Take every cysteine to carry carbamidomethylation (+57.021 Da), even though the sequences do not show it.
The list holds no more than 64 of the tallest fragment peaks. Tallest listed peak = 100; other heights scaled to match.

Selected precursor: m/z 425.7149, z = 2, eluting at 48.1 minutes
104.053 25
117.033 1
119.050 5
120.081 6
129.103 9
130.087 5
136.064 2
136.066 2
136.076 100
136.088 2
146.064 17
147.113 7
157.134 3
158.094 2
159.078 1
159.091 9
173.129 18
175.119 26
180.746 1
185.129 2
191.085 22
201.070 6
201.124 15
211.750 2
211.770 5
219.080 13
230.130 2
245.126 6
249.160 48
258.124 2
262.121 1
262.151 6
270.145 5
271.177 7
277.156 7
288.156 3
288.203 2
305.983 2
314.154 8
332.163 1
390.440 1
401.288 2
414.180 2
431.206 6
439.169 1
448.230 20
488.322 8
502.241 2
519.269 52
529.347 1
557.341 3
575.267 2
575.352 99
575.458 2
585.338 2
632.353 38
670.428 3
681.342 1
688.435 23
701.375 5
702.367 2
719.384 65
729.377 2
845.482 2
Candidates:
1. MSIAWSR (prob. 0.99)
Bonds covered: 6 of 6
Observed mass: 849.415 Da
Ions assigned:
104.053 25 M immonium
117.033 1 ?
119.050 5 ?
120.081 6 ?
129.103 9 ?
130.087 5 ?
136.064 2 ?
136.066 2 ?
136.076 100 ?
136.088 2 ?
146.064 17 ?
147.113 7 ?
157.134 3 IA-CO internal
158.094 2 y1-NH3
159.078 1 ?
159.091 9 W immonium
173.129 18 SI-CO internal
175.119 26 y1
180.746 1 ?
185.129 2 IA internal
191.085 22 a2
201.070 6 b2-H2O
201.124 15 SI internal
211.750 2 ?
211.770 5 ?
219.080 13 b2
230.130 2 AW-CO internal
245.126 6 y2-NH3
249.160 48 ?
258.124 2 AW internal
262.121 1 ?
262.151 6 y2
270.145 5 ?
271.177 7 ?
277.156 7 ?
288.156 3 ?
288.203 2 ?
305.983 2 ?
314.154 8 b3-H2O
332.163 1 b3
390.440 1 ?
401.288 2 ?
414.180 2 ?
431.206 6 y3-NH3
439.169 1 ?
448.230 20 y3
488.322 8 ?
502.241 2 y4-NH3
519.269 52 y4
529.347 1 ?
557.341 3 ?
575.267 2 ?
575.352 99 ?
575.458 2 ?
585.338 2 ?
632.353 38 y5
670.428 3 ?
681.342 1 ?
688.435 23 ?
701.375 5 y6-H2O
702.367 2 ?
719.384 65 y6
729.377 2 ?
845.482 2 ?
Likely co-fragmented peptide: YLSSIIR (2+), giving b2 277.16, y2 288.20, y3 401.29, y4 488.32, y5 575.35, y6 688.44

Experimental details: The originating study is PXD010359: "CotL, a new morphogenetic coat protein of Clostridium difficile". The sample was sourced from Clostridioides difficile 630. Experimental condition: strain: 630; material: spores; extract: total spore proteins, urea 8 M. Digestion: trypsin. Note that the data were acquired on Q Exactive HF with HCD fragmentation.